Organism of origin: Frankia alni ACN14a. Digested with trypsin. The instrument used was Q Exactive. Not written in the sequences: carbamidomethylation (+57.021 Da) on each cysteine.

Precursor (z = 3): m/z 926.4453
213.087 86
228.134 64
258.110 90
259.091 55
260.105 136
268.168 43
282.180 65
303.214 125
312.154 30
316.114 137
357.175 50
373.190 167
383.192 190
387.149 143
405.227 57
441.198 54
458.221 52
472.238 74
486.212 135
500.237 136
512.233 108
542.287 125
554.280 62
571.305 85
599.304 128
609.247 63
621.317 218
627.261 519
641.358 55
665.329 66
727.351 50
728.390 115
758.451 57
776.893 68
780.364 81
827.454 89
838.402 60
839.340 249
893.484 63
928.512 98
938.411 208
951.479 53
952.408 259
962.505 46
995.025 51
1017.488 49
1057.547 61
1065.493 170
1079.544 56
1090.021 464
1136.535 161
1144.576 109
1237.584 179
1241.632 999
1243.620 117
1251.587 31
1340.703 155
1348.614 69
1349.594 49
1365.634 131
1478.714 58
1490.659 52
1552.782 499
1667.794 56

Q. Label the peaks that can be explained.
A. {"y3": 405.227, "y4": 542.287, "y5": 641.358, "y6": 728.390, "y7": 827.454, "y8": 928.512, "y9": 1057.547, "y10": 1144.576, "y11": 1241.632, "y11²⁺": 621.317, "y12": 1340.703, "y14": 1552.782, "y14²⁺": 776.893, "y15": 1667.794, "y20²⁺": 1090.021, "b3": 228.134, "b4": 357.175, "b5": 486.212, "b6": 599.304, "a5": 458.221, "a6": 571.305, "DP internal": 213.087, "AGE internal": 258.110, "EE internal": 259.091, "IPG internal": 268.168, "PDV internal": 312.154, "GEE internal": 316.114, "PGLD internal": 383.192, "AGEE internal": 387.149, "PGLDE internal": 512.233, "PGLDED internal": 627.261}

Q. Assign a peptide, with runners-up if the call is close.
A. VAGEEIPGLDEDPDVPSETVSVHMVR 99%
Likely interfering peptide: VCLLQTALGDDQGAYAR [z=2] - b2 260.105, b3 373.190, y7 780.364, y9 952.408, y10 1065.493, y11 1136.535, y12 1237.584, y13 1365.634, y14 1478.714